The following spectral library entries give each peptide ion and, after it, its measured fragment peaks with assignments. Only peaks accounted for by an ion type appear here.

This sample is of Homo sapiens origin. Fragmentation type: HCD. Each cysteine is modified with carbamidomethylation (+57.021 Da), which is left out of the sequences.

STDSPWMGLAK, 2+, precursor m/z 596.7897
1. 129.103 [59] "y1-H2O"
2. 130.087 [22] "y1-NH3"
3. 147.114 [31] "y1"
4. 159.092 [20] "Imm-W"
5. 161.093 [45] "a2"
6. 171.077 [63] "b2-H2O"
7. 189.088 [52] "b2"
8. 201.125 [25] "y2-NH3"
9. 203.067 [38] "int(DS)"
10. 218.152 [29] "y2"
11. 284.141 [28] "int(PW)"
12. 286.105 [45] "b3-H2O"
13. 304.115 [20] "b3"
14. 373.138 [16] "b4-H2O"
15. 388.257 [64] "y4"
16. 519.299 [54] "y5"
17. 585.289 [15] "int(PWMGL)"
18. 705.381 [38] "y6"
19. 802.433 [100] "y7"
20. 889.462 [46] "y8"
21. 1004.493 [60] "y9"
Certainty: almost certain, 99%

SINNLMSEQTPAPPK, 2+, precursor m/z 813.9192
1. 173.130 [29] "a2"
2. 201.100 [4] "int(NN-CO)"
3. 201.125 [15] "b2"
4. 229.095 [24] "int(NN)"
5. 244.167 [14] "y2"
6. 297.158 [5] "b3-H2O"
7. 315.168 [10] "b3"
8. 323.209 [6] "y3-H2O"
9. 341.221 [84] "y3"
10. 342.180 [21] "int(INN)"
11. 411.203 [7] "b4-H2O"
12. 412.186 [13] "b4-NH3"
13. 429.213 [17] "b4"
14. 509.311 [34] "y5"
15. 514.302 [9] "a5"
16. 524.287 [7] "b5-H2O"
17. 525.273 [16] "b5-NH3"
18. 542.298 [29] "b5"
19. 610.361 [13] "y6"
20. 656.312 [4] "b6-NH3"
21. 673.334 [4] "b6"
22. 721.399 [4] "y7-NH3"
23. 738.421 [11] "y7"
24. 867.462 [16] "y8"
25. 936.481 [4] "y9-H2O"
26. 954.496 [78] "y9"
27. 1067.533 [7] "y10-H2O"
28. 1068.518 [4] "y10-NH3"
29. 1085.538 [100] "y10"
30. 1198.623 [20] "y11"
31. 1312.662 [14] "y12"
32. 1409.683 [5] "y13-NH3"
33. 1426.715 [7] "y13"
Certainty: almost certain, 99%